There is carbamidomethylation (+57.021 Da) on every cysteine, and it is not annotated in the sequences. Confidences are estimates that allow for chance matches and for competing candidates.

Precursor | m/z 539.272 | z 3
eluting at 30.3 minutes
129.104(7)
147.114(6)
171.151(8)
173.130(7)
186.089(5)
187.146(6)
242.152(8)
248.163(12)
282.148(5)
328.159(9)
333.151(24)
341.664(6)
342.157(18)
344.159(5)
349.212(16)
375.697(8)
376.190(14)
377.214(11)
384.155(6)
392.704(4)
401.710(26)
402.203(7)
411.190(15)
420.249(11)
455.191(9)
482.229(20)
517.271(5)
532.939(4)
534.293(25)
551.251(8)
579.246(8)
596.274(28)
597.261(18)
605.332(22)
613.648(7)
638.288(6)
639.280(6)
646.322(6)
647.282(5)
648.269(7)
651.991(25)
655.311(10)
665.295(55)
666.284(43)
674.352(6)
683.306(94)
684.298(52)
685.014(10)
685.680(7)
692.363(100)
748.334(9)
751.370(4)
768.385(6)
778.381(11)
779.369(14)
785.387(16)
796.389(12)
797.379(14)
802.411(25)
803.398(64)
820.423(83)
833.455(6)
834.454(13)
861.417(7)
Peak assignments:
147.114 y1
248.163 y2
349.212 y3
420.249 y4
534.293 y5
605.332 y6
692.363 y7
820.423 y8
282.148 b3
411.190 b4
482.229 b5
596.274 b6
683.306 b7
796.389 b8
129.104 y1-H2O
517.271 y5-NH3
674.352 y7-H2O
802.411 y8-H2O
803.398 y8-NH3
401.710 y8-H2O++
402.203 y8-NH3++
751.370 y15-NH3++
579.246 b6-NH3
665.295 b7-H2O
666.284 b7-NH3
778.381 b8-H2O
779.369 b8-NH3
655.311 a7
186.089 int(AN)
242.152 int(IQ)
344.159 int(SANA)
Peptide: PPSEANSIQSANATTK
Certainty: 0.99
Not ruled out: none in contention
Modified residues: none
Chemical formula: C66H110N20O27
Calculated mass: 1614.7849 Da
Explained intensity: 68%
Source protein: RING1 and YY1-binding protein (RYBP, Q8N488)
Position in protein: 121-136
Species: Homo sapiens

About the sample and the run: Taxon: Homo sapiens. Fragmentation type: HCD.